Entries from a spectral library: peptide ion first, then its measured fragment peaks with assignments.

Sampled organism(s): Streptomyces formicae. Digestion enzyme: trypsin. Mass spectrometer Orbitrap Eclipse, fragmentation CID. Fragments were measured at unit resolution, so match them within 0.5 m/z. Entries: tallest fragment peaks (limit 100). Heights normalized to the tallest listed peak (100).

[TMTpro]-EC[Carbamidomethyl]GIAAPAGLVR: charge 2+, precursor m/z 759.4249
m/z 226.08: 3
m/z 305.16: 3
m/z 311.19: 4
m/z 382.70: 6
m/z 406.27: 4 a1
m/z 434.23: 45 b1
m/z 451.27: 7
m/z 453.74: 5
m/z 455.31: 4
m/z 475.27: 10
m/z 476.33: 9
m/z 509.18: 5
m/z 566.25: 9 a2
m/z 573.34: 3
m/z 593.31: 3
m/z 594.04: 3
m/z 594.40: 11 b2
m/z 595.34: 11 y6-NH3
m/z 596.42: 3 y6-NH3 iso1
m/z 605.34: 3
m/z 612.46: 53 y6
m/z 636.32: 4
m/z 647.41: 6
m/z 651.41: 22 b3
m/z 656.10: 4
m/z 657.03: 4
m/z 662.77: 4
m/z 673.74: 7
m/z 679.99: 6
m/z 683.45: 24 y7
m/z 686.19: 10
m/z 686.93: 4
m/z 688.94: 4
m/z 690.82: 10
m/z 700.16: 10
m/z 706.86: 9
m/z 713.82: 10
m/z 715.30: 8
m/z 723.43: 7
m/z 724.17: 19
m/z 724.61: 50
m/z 732.69: 8
m/z 733.00: 10
m/z 733.47: 8
m/z 736.47: 21 a4 or y8-H2O
m/z 737.35: 8
m/z 738.26: 25
m/z 741.25: 17
m/z 741.64: 11
m/z 744.48: 7
m/z 750.45: 37 p-H2O++
m/z 754.31: 18 y8
m/z 754.63: 14
m/z 764.37: 10 b4
m/z 806.85: 14
m/z 815.97: 5
m/z 819.48: 5
m/z 835.44: 43 b5
m/z 836.34: 4 b5 iso1
m/z 849.46: 3
m/z 858.42: 4
m/z 867.49: 8 y9
m/z 868.58: 3 y9 iso1
m/z 906.45: 100 b6
m/z 907.33: 5 b6 iso1
m/z 907.68: 5
m/z 913.86: 3
m/z 918.13: 4
m/z 924.51: 30 y10
m/z 1029.36: 4
m/z 1042.52: 6
m/z 1043.38: 10
m/z 1060.48: 6
m/z 1061.52: 4
m/z 1074.43: 8 b8
m/z 1084.52: 79 y11
m/z 1085.05: 5
m/z 1085.59: 13
m/z 1131.34: 4
m/z 1131.66: 6 b9
m/z 1213.57: 10
m/z 1244.64: 14 b10
m/z 1285.60: 5
m/z 1286.64: 10
m/z 1288.63: 12
m/z 1289.64: 4
m/z 1339.68: 4
m/z 1342.61: 4
m/z 1343.66: 32 b11
m/z 1344.69: 7 b11 iso1
m/z 1356.66: 22
m/z 1357.72: 95
m/z 1358.69: 43
m/z 1359.74: 52
m/z 1360.68: 78
m/z 1361.70: 67
m/z 1362.65: 84
m/z 1363.68: 56
m/z 1364.48: 6
m/z 1388.64: 5
Probability correct: 99%

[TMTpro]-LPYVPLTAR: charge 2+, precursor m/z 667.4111
m/z 304.16: 3
m/z 305.23: 9
m/z 314.09: 2
m/z 349.20: 5
m/z 390.33: 9 a1
m/z 391.29: 2
m/z 417.35: 2
m/z 418.30: 56 b1
m/z 418.90: 2
m/z 419.30: 2
m/z 429.11: 3
m/z 451.32: 10
m/z 452.37: 2
m/z 461.76: 6
m/z 462.16: 3
m/z 462.70: 3
m/z 485.19: 2
m/z 485.72: 3
m/z 486.26: 3
m/z 499.77: 2
m/z 508.28: 9
m/z 513.26: 3
m/z 515.29: 3 b2
m/z 515.71: 5
m/z 516.26: 8
m/z 516.66: 5
m/z 534.18: 4
m/z 540.18: 3
m/z 547.18: 2
m/z 552.15: 2
m/z 555.25: 3
m/z 556.28: 4
m/z 557.33: 6 y5
m/z 575.90: 4
m/z 578.16: 3
m/z 581.49: 2
m/z 593.86: 5
m/z 594.36: 4
m/z 595.84: 2
m/z 598.99: 3
m/z 607.29: 8
m/z 607.74: 5
m/z 608.36: 18
m/z 615.34: 12
m/z 625.70: 33
m/z 631.63: 12
m/z 632.07: 8
m/z 632.50: 15
m/z 636.94: 14
m/z 640.74: 7
m/z 641.28: 15
m/z 645.38: 11
m/z 646.53: 14
m/z 649.38: 19
m/z 653.23: 5
m/z 655.65: 10
m/z 658.35: 27 p-H2O++
m/z 658.90: 7
m/z 678.40: 14 b3
m/z 693.23: 6
m/z 701.62: 2
m/z 710.78: 2
m/z 712.14: 2
m/z 712.81: 2
m/z 738.35: 6
m/z 749.33: 2
m/z 751.48: 2
m/z 777.53: 12 b4
m/z 778.61: 2 b4 iso1
m/z 786.48: 2
m/z 795.45: 2
m/z 804.50: 3
m/z 816.36: 5
m/z 871.68: 2
m/z 878.99: 2
m/z 916.50: 100 y8
m/z 917.48: 15 y8 iso1
m/z 921.58: 3
m/z 922.16: 3
m/z 923.50: 3
m/z 931.89: 2
m/z 932.37: 4
m/z 941.57: 3
m/z 969.42: 9
m/z 970.45: 12
m/z 971.44: 10
m/z 972.47: 2
m/z 987.47: 2 b6
m/z 1029.53: 3
m/z 1030.54: 2
m/z 1104.66: 3
m/z 1159.70: 3 b8
m/z 1172.72: 6
m/z 1173.66: 21
m/z 1174.61: 5
m/z 1175.67: 5
m/z 1176.75: 13
m/z 1177.71: 15
m/z 1178.62: 20
m/z 1179.65: 12
Probability correct: 95%